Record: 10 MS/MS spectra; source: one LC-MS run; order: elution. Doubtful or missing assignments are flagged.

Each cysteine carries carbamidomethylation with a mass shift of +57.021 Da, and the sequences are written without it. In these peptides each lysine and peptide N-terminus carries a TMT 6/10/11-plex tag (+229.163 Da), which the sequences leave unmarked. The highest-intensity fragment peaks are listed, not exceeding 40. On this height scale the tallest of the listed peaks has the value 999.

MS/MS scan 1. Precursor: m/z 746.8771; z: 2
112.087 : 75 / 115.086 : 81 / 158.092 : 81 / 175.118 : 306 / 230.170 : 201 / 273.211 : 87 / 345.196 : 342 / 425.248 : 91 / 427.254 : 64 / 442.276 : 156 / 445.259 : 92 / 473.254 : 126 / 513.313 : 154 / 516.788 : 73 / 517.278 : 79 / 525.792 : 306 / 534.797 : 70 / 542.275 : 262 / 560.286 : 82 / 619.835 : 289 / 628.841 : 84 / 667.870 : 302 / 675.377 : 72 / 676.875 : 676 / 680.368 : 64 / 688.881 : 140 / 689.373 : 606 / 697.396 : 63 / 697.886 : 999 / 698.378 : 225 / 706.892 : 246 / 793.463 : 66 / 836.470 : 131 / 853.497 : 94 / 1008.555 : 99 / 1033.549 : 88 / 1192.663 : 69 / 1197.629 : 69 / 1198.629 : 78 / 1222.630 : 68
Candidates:
#1 DQS(+79.97)PSRAPGLR - very high
Fragment annotation:
- imm(R-NH3), 112.087
- y1-NH3, 158.092
- y1, 175.118
- whole tag, 230.170
- b1, 345.196
- y4-NH3, 425.248
- y8++, 427.254
- y4, 442.276
- a2, 445.259
- b2, 473.254
- y5, 513.313
- y10-H3PO4++, 525.792
- b3-H3PO4, 542.275
- parent-H3PO4++, 697.886
- y8-NH3, 836.470
- y8, 853.497

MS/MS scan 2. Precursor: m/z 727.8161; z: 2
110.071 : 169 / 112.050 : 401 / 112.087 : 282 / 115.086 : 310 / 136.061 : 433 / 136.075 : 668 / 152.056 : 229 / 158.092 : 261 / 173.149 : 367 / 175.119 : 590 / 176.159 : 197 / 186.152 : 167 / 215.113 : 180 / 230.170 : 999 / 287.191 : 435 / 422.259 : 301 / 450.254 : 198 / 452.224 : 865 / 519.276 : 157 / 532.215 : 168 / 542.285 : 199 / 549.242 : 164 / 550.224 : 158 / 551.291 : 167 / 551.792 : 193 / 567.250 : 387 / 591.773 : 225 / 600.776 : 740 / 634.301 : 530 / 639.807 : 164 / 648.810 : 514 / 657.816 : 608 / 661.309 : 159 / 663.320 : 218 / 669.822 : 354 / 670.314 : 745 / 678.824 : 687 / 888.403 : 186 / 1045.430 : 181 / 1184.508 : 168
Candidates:
#1 GYS(+79.97)DRDGYGR - very high
Fragment annotation:
- imm(R-NH3), 112.087
- imm(Y), 136.075
- y1-NH3, 158.092
- y1, 175.119
- y2-NH3, 215.113
- whole tag, 230.170
- b1, 287.191
- a2, 422.259
- b2, 450.254
- y4, 452.224
- b3-H3PO4, 519.276
- y5-H2O, 549.242
- y5-NH3, 550.224
- y5, 567.250
- b9-H3PO4++, 591.773
- b4-H3PO4, 634.301
- parent-H3PO4++, 678.824

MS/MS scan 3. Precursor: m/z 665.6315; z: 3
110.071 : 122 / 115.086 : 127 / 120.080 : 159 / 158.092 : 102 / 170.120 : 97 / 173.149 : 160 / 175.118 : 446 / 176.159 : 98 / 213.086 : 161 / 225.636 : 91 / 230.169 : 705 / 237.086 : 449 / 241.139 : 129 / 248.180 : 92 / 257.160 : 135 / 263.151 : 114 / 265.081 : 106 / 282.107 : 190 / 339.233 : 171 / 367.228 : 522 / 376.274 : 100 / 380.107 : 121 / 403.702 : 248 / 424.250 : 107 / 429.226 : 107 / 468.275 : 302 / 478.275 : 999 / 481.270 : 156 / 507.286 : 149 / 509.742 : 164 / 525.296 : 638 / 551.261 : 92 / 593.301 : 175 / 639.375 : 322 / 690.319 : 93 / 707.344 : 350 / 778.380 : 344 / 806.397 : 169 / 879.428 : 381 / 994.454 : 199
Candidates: not identified

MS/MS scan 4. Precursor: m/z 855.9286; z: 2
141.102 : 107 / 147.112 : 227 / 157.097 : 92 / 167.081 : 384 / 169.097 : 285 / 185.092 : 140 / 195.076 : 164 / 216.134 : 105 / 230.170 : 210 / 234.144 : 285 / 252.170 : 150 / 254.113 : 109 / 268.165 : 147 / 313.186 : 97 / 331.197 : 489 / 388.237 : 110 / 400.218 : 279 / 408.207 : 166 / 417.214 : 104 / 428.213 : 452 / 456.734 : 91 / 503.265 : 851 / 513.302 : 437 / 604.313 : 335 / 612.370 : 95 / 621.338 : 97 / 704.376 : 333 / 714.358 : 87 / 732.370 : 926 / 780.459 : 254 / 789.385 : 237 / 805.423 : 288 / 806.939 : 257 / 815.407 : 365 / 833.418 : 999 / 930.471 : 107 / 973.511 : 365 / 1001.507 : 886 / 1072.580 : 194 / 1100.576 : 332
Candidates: no peptide assigned

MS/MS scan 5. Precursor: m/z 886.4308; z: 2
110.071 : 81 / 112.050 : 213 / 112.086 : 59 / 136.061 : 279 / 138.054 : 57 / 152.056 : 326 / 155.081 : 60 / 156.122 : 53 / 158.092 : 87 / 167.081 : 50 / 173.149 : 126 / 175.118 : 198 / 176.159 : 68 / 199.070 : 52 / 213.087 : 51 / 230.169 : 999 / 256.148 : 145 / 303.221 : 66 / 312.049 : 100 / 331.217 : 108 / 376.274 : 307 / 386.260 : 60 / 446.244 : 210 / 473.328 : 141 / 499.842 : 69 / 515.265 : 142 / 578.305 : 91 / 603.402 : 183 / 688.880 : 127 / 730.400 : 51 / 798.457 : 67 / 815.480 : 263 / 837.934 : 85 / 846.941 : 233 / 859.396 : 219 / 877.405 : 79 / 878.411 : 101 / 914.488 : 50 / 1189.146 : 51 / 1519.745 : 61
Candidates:
#1 TDS(+79.97)ASADPDNLK - high
#2 TDSAS(+79.97)ADPDNLK - very low
Fragment annotation, assuming the first:
- whole tag, 230.169
- a1, 303.221
- b1, 331.217
- y1, 376.274
- b2, 446.244
- b3-H3PO4, 515.265
- y3, 603.402
- y5-NH3, 798.457
- y5, 815.480
- b7-H3PO4, 859.396

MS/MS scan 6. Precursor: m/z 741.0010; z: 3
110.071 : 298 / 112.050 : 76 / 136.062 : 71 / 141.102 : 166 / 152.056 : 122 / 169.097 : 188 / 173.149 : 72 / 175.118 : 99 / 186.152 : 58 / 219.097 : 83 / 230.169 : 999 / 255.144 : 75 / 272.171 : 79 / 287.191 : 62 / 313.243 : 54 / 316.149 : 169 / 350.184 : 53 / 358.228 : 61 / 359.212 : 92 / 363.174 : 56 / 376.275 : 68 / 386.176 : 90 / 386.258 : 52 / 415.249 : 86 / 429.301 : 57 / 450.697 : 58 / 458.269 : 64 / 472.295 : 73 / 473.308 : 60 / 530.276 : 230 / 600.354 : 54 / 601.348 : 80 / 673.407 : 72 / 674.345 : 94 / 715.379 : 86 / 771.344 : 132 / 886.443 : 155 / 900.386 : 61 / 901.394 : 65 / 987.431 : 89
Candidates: none found

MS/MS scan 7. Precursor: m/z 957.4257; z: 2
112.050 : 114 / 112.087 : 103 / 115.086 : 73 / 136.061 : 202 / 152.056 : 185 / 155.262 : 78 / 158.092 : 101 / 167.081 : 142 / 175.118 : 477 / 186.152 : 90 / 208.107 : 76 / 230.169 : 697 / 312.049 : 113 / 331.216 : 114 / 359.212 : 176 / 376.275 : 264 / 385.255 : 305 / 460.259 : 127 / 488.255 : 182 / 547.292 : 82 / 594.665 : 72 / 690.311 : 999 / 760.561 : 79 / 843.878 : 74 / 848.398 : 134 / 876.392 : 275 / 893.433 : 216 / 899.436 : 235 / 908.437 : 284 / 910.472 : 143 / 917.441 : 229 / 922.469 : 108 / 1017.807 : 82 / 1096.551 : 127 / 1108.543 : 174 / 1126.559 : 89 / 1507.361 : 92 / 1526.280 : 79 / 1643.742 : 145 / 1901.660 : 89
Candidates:
#1 EESDWPASGSSS(+79.97)PLR - low
#2 EESDWPAS(+79.97)GSSSPLR - very low
#3 EESDWPASGS(+79.97)SSPLR - very low
#4 EESDWPASGSS(+79.97)SPLR - very low
Fragment annotation, assuming the first:
- imm(R-NH3), 112.087
- y1-NH3, 158.092
- y1, 175.118
- whole tag, 230.169
- a1, 331.216
- b1, 359.212
- y3, 385.255
- a2, 460.259
- b2, 488.255
- a3, 547.292
- b4, 690.311
- a5, 848.398
- b5, 876.392
- parent-H3PO4++, 908.437
- y11-H3PO4, 1126.559

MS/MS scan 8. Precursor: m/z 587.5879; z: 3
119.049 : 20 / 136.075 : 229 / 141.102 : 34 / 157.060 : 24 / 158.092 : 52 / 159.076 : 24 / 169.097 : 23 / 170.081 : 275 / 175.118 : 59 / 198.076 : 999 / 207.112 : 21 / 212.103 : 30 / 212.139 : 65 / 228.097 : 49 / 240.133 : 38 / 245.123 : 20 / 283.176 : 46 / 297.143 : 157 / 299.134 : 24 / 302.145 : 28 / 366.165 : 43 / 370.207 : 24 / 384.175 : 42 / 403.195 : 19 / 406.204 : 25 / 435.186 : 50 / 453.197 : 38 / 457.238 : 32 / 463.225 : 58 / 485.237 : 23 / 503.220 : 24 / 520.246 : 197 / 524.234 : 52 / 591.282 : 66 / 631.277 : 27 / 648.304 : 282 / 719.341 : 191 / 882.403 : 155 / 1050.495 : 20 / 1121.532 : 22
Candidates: no peptide assigned

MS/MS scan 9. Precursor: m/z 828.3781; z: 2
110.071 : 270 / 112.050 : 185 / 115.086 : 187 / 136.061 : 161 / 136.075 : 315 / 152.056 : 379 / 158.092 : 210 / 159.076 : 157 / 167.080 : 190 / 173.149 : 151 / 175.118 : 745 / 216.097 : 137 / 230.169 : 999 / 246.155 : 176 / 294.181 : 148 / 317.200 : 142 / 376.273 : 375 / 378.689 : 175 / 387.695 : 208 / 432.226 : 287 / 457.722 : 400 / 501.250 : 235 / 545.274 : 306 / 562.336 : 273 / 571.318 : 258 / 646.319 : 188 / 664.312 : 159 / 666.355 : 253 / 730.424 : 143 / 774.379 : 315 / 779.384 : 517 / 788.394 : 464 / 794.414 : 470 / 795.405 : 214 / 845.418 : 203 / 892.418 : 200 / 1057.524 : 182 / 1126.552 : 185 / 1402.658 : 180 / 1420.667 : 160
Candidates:
#1 SDS(+79.97)YVELSQYR - very high
Fragment annotation:
- imm(Y), 136.075
- y1-NH3, 158.092
- y1, 175.118
- whole tag, 230.169
- b1, 317.200
- b2, 432.226
- b3-H3PO4, 501.250
- b4-H3PO4, 664.312
- y5, 666.355
- parent-H3PO4++, 779.384
- b6-H3PO4, 892.418
- y8, 1057.524
- y9-H3PO4, 1126.552

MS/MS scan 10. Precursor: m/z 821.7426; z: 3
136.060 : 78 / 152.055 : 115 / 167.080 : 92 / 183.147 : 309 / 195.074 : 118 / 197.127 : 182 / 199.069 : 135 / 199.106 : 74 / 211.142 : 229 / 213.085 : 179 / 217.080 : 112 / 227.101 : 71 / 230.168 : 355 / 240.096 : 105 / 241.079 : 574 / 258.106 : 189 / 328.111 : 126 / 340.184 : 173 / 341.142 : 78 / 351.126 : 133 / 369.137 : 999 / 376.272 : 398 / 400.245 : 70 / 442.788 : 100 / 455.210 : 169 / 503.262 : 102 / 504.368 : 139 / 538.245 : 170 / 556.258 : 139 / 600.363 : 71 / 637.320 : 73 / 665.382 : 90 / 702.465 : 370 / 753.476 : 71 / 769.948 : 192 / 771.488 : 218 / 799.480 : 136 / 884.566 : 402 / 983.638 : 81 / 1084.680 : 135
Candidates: no peptide assigned

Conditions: Species sampled: Homo sapiens. Digest: trypsin. The measurements were made on Q Exactive.